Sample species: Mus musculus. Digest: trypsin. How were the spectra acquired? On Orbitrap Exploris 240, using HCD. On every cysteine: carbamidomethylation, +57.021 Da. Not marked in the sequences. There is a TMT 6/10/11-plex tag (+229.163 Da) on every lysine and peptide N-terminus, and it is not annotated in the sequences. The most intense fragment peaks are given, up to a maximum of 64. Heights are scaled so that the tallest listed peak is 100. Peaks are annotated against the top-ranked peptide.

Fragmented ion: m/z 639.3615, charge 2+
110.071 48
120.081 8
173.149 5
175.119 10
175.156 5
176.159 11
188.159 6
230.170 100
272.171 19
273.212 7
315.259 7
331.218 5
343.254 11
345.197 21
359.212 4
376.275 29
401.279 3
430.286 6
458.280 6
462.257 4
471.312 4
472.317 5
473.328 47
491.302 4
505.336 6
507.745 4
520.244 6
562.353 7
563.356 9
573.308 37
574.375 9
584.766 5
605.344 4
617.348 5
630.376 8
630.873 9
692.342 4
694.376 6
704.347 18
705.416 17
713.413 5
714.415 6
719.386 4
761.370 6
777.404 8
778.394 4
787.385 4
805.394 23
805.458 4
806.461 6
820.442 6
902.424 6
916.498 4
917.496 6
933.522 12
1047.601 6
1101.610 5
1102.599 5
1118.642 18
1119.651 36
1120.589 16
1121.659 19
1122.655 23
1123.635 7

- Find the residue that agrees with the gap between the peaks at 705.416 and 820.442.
  Observed 115.026, residue mass 115.027, matched to aspartate (D).

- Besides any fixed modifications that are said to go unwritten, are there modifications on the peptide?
  No, there is none to report.

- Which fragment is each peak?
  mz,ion
376.275,y1 +K
473.328,y2 +P
574.375,y3 +T
705.416,y4 +M
820.442,y5 +D
933.522,y6 +I
345.197,b1 +D
458.280,b2 +I
573.308,b3 +D
704.347,b4 +M
805.394,b5 +T
916.498,y6-NH3
787.385,b5-H2O
430.286,a2
777.404,a5
230.170,intact tag

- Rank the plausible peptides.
  DIDMTPK
P(correct): 0.99

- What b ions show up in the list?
  b1, b2, b3, b4 and b5.

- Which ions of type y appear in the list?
  y1, y2, y3, y4, y5 and y6.